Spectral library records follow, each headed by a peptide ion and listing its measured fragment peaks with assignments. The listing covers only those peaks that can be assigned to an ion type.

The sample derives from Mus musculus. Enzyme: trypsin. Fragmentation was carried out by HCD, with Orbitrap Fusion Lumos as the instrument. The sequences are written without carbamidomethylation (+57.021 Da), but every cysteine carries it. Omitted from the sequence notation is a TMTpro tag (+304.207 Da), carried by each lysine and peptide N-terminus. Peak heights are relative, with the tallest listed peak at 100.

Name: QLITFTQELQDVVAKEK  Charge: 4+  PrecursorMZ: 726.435
mz[120.081]=39 <imm. F>,
mz[230.114]=19 <internal TQ>,
mz[244.093]=15 <internal QD>,
mz[258.109]=19 <internal QE>,
mz[305.215]=24 <whole tag>,
mz[359.156]=18 <internal TQE>,
mz[433.274]=31 <b1>,
mz[451.321]=48 <y1>,
mz[506.837]=37 <y3^2>,
mz[542.355]=62 <y4^2>,
mz[546.357]=56 <b2>,
mz[580.363]=33 <y2>,
mz[591.890]=63 <y5^2>,
mz[641.424]=31 <y6^2>,
mz[659.442]=100 <b3>,
mz[698.939]=41 <y7^2>,
mz[742.479]=27 <b4-H2O>,
mz[754.450]=29 <y8-NH3^2>,
mz[760.488]=65 <b4>,
mz[762.966]=51 <y8^2>,
mz[819.513]=30 <y9^2>,
mz[889.549]=15 <b5-H2O>,
mz[907.558]=35 <b5>,
mz[1008.609]=26 <b6>
Confidence: 0.99

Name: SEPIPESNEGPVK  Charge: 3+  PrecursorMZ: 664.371
mz[155.082]=8 <internal GP>,
mz[199.108]=12 <internal EP-CO>,
mz[202.082]=5 <internal SN>,
mz[227.103]=23 <internal EP>,
mz[244.093]=4 <internal NE>,
mz[296.124]=6 <internal PES-H2O>,
mz[305.215]=7 <whole tag>,
mz[314.135]=11 <internal PES>,
mz[324.224]=14 <y3^2>,
mz[331.125]=5 <internal ESN>,
mz[392.247]=12 <b1>,
mz[428.178]=8 <internal PESN>,
mz[451.320]=80 <y1>,
mz[493.294]=5 <a2>,
mz[503.278]=4 <b2-H2O>,
mz[521.289]=52 <b2>,
mz[550.389]=18 <y2>,
mz[557.220]=12 <internal PESNE>,
mz[614.241]=3 <internal PESNEG>,
mz[618.342]=31 <b3>,
mz[622.330]=5 <y9-NH3^2>,
mz[647.442]=40 <y3>,
mz[703.431]=46 <a4>,
mz[704.465]=46 <y4>,
mz[731.427]=100 <b4>,
mz[815.496]=5 <y5-H2O>,
mz[833.506]=6 <y5>,
mz[957.523]=7 <b6>,
mz[1034.581]=3 <y7>
Confidence: 0.99

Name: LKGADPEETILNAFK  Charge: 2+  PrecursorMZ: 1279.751
mz[305.214]=31 <whole tag>,
mz[356.146]=6 <internal PEE>,
mz[390.303]=12 <a1>,
mz[418.298]=24 <b1>,
mz[451.320]=52 <y1>,
mz[598.388]=38 <y2>,
mz[669.426]=29 <y3>,
mz[676.395]=13 <internal KGAD>,
mz[724.916]=6 <b8^2>,
mz[766.440]=10 <y4-NH3>,
mz[775.442]=11 <b9^2>,
mz[783.469]=31 <y4>,
mz[822.605]=6 <a2>,
mz[822.975]=5 <b10-H2O^2>,
mz[831.979]=6 <b10^2>,
mz[850.601]=27 <b2>,
mz[888.525]=4 <b11^2>,
mz[896.552]=21 <y5>,
mz[907.623]=11 <b3>,
mz[950.667]=10 <a4>,
mz[978.659]=14 <b4>,
mz[1092.681]=7 <y7-H2O>,
mz[1093.686]=100 <b5>,
mz[1110.683]=5 <y7>,
mz[1448.815]=6 <b8>,
mz[1449.819]=7 <b8 13C>,
mz[1465.822]=11 <y10>,
mz[1466.825]=15 <y10 13C>
Confidence: 0.99